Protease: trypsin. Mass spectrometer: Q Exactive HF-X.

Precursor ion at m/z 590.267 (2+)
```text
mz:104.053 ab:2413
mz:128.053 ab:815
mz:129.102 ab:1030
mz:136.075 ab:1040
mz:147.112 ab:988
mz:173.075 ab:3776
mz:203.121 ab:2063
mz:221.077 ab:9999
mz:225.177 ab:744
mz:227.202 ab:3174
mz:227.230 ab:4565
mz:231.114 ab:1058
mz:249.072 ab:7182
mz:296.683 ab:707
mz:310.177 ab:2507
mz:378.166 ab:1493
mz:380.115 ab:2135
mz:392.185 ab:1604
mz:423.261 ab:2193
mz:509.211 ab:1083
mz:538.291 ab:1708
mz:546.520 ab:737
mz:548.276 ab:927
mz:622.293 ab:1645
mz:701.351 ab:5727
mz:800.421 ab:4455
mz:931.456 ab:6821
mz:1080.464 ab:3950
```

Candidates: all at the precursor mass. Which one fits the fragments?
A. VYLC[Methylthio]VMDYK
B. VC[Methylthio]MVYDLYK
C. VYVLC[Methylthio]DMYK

VC[Methylthio]MVYDLYK, candidate B.

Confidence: high
Fragment annotation: a2 221.077; b2 249.072; y7 931.456; y5 701.351; y6 800.421; y8 1080.464; y2 310.177; imm. M 104.053; y3 423.261; b3 380.115; y4 538.291; YDL internal 392.185; VYD internal 378.166; MVYD internal 509.211; imm. Y 136.075; y1-H2O 129.102; y1 147.112